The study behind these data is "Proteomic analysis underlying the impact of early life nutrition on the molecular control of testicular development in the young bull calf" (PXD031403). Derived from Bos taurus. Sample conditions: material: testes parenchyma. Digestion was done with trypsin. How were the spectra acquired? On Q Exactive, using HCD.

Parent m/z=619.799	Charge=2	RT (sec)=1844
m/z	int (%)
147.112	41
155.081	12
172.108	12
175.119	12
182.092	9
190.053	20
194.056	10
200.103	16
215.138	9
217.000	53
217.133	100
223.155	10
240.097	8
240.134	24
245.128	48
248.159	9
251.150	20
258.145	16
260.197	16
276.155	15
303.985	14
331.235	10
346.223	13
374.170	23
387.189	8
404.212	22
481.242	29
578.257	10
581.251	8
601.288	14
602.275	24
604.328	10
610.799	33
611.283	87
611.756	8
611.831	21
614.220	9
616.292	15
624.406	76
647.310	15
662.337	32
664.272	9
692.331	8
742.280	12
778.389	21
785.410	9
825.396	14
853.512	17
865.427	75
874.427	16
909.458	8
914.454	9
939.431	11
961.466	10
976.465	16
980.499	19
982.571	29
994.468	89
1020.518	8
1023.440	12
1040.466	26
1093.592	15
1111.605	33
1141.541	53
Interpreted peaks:
147.112: y1+
276.155: y2+
404.212: y4+
604.328: y6+
778.389: y8+
865.427: y9+
994.468: y10+
1141.541: y11+
245.128: b2+
374.170: b3+
258.145: y2-H2O+
387.189: y4-NH3+
976.465: y10-H2O+
217.133: a2+
611.283: p-NH3++
Rank 1: PFESSSSIGAEK
Confidence: very high
Modified residues: none; Theoretical neutral mass: 1237.5826 Da; Matched intensity: 43%; Source protein: Pericentriolar material 1 (PCM1, A0A3Q1LX22); Residues: 1313-1324; Observed mass: 1237.583 Da